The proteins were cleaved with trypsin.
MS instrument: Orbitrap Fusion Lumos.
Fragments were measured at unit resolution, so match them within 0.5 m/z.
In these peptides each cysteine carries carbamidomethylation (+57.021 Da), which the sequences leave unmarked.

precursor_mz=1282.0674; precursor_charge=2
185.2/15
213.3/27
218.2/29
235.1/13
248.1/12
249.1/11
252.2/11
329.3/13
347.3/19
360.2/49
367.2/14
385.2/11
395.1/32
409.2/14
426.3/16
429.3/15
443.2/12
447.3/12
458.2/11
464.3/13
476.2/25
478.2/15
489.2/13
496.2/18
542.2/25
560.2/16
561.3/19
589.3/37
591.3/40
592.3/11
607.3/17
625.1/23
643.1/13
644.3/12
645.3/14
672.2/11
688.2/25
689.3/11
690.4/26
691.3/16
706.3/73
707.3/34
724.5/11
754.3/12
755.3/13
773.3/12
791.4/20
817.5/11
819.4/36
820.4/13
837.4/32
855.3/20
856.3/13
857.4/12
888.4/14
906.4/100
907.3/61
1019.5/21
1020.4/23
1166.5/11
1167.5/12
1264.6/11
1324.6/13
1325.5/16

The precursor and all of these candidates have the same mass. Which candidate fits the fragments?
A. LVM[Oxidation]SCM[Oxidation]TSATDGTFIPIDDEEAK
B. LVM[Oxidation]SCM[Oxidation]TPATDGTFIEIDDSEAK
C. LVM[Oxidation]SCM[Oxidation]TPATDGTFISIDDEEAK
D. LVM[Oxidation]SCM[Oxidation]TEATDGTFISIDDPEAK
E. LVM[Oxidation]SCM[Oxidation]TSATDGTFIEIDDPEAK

The answer is LVM[Oxidation]SCM[Oxidation]TPATDGTFISIDDEEAK, option C. Totals of matched b and y ions: 12 for A, 12 for B, 16 for C, 9 for D and 8 for E.

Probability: 0.99
Peak labels:
- a2, 185.2
- b2, 213.3
- y2, 218.2
- y3, 347.3
- b3, 360.2
- b4-H2O, 429.3
- b4, 447.3
- y4, 476.2
- b5-H2O, 589.3
- y5, 591.3
- y5 13C, 592.3
- b5, 607.3
- y6-H2O, 688.2
- y6, 706.3
- y6 13C, 707.3
- b6, 754.3
- y7, 819.4
- y7 13C, 820.4
- b7-H2O, 837.4
- b7, 855.3
- b7 13C, 856.3
- y8-H2O, 888.4
- y8, 906.4
- y8 13C, 907.3
- y9, 1019.5
- y10, 1166.5
- y12, 1324.6